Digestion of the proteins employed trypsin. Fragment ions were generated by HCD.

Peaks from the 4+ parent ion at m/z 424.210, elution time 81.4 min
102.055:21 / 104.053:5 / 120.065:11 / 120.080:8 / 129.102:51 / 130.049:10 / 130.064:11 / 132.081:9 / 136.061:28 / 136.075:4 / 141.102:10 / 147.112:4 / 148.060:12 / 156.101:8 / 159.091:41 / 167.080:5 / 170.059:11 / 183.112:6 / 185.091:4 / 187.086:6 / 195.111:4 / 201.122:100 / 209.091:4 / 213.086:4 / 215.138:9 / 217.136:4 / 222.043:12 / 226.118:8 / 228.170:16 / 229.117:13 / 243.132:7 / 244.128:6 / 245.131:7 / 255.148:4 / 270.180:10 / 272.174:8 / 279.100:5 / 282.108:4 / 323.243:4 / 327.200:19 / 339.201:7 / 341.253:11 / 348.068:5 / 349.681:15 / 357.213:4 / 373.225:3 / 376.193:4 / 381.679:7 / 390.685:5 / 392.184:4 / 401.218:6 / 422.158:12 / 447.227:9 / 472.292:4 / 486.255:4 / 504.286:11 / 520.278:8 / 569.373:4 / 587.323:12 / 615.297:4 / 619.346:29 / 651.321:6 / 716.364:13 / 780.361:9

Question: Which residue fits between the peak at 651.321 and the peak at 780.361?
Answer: gap=129.040; residue=glutamate (E); residue mass=129.043

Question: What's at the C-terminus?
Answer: That is lysine (K).

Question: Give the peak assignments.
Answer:
  147.112 y(1) +K
  504.286 y(4) +SNR
  651.321 y(5) +M[+15.9949]
  780.361 y(6) +E
  390.685 y(6)^2
  447.227 y(7)^2 +I
  244.128 b(2) +DK
  357.213 b(3) +L
  486.255 b(4) +E
  615.297 b(5) +E
  129.102 y(1)-H2O
  587.323 y(5)-CH4SO
  716.364 y(6)-CH4SO
  381.679 y(6)-H2O^2
  226.118 b(2)-H2O
  339.201 b(3)-H2O
  392.184 b(6)-H2O^2
  102.055 immonium E
  104.053 immonium M
  159.091 immonium W

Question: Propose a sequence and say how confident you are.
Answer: DKLEEWIEM[+15.9949]SNRK
How sure: 0.99
Lower-ranked matches: none

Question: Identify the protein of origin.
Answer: General stress protein 13 (yugI, P80870), residues 113 to 125.

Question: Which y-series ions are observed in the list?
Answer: y1, y4, y5, y6 and y7.

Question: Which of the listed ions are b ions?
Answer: b2, b3, b4 and b5.

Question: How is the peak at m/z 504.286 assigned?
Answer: m/z 504.286 represents y(4), namely the last 4 residues (SNRK), charge 1+.